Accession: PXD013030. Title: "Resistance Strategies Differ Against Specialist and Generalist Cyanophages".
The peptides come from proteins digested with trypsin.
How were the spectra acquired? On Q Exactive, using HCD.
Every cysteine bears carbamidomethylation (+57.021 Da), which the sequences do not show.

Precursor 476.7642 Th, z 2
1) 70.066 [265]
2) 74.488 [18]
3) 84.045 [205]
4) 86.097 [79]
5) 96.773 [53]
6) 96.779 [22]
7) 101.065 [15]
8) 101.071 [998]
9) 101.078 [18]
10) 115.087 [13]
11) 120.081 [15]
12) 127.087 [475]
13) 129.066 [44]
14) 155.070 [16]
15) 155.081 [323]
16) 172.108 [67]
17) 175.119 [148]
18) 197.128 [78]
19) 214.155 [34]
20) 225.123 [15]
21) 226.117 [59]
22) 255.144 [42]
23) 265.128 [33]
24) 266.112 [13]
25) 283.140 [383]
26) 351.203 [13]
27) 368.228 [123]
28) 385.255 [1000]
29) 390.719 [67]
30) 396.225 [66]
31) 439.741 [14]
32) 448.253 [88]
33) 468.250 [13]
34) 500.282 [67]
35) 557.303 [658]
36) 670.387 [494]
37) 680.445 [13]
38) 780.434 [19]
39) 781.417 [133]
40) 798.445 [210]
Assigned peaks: y(1) = 175.12 | y(3) = 385.26 | y(4) = 500.28 | y(5) = 557.30 | y(6) = 670.39 | y(7) = 798.45 | y(8)^2 = 448.25 | b(2) = 155.08 | b(3) = 283.14 | b(4) = 396.23 | y(3)-NH3 = 368.23 | y(7)-H2O = 780.43 | y(7)-NH3 = 781.42 | y(7)-H2O^2 = 390.72 | y(8)-NH3^2 = 439.74 | b(3)-H2O = 265.13 | b(3)-NH3 = 266.11 | a(2) = 127.09 | a(3) = 255.14 | p-NH3^2 = 468.25 | int PQ = 226.12 | immonium P = 70.07 | immonium Q-NH3 = 84.05 | immonium L/I = 86.10 | immonium Q = 101.07
What it could be: {"GPQIGDPIR": "very high, 99%"}
Modifications: none
Monoisotopic mass: 951.5138 Da
Error: +0.1 ppm
Share of listed intensity explained: 93%
Bond coverage: 7 of 8
Residues the ladder does not order: P7-I8